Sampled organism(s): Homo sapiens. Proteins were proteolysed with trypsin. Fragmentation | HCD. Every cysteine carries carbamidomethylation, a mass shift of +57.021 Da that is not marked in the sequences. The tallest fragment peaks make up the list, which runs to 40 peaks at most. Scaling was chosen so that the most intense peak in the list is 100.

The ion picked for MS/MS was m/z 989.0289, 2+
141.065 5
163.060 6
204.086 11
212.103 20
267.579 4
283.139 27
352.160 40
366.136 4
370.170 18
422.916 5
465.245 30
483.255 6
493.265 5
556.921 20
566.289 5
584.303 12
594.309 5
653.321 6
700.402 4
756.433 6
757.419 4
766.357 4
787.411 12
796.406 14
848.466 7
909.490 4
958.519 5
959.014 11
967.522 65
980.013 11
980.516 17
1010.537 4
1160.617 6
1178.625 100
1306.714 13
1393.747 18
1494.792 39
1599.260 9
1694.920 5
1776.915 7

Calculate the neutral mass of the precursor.
1976.043 Da = 2 × (m/z − 1.00728).

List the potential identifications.
[Carbamyl]-PAASITSKPATLTTTSATSK
Reliability: high, 99%
Could also be: none in contention

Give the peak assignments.
b1+ 141.065; b2+ 212.103; b3+ 283.139; b4-H2O+ 352.160; b4+ 370.170; b5-H2O+ 465.245; b5+ 483.255; y5+ 493.265; b6-H2O+ 566.289; b6+ 584.303; y6+ 594.309; b7-H2O+ 653.321; y8+ 796.406; y9+ 909.490; b10+ 967.522; p-H2O++ 980.013; p-NH3++ 980.516; y10+ 1010.537; y12-H2O+ 1160.617; y12+ 1178.625; y13+ 1306.714; y14+ 1393.747; y15+ 1494.792; y17+ 1694.920